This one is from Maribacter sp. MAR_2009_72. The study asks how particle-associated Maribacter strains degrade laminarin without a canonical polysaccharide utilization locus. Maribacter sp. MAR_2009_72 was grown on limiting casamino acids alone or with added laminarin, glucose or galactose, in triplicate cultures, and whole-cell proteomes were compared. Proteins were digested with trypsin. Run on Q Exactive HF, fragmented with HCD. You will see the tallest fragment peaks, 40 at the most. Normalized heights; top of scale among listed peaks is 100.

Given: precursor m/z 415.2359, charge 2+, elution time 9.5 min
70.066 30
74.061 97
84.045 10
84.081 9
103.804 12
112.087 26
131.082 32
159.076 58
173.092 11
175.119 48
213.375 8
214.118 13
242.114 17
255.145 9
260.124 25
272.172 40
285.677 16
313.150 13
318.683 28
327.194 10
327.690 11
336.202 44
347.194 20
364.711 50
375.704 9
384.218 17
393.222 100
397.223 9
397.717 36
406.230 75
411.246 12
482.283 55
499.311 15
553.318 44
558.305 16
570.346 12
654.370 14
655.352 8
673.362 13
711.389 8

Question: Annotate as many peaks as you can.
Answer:
70.07: Imm-P
74.06: a(1)
112.09: Imm-R-NH3
131.08: a(2)
159.08: b(2)
173.09: int. TA
175.12: y(1)
242.11: b(3)-H2O
255.15: y(2)-NH3
260.12: b(3)
272.17: y(2)
285.68: y(5)^2+
313.15: b(4)-H2O
327.19: y(6)-H2O^2+
327.69: y(6)-NH3^2+
336.20: y(6)^2+
364.71: y(7)^2+
406.23: parent-H2O^2+
411.25: y(3)-NH3
482.28: y(4)-NH3
499.31: y(4)
553.32: y(5)-NH3
558.31: b(6)
570.35: y(5)
654.37: y(6)-NH3
655.35: b(7)
711.39: y(7)-NH3

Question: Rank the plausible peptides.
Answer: TGTAARPR
Posterior probability: 0.99
Alternatives: n/a

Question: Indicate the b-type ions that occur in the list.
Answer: b2, b3, b6 and b7.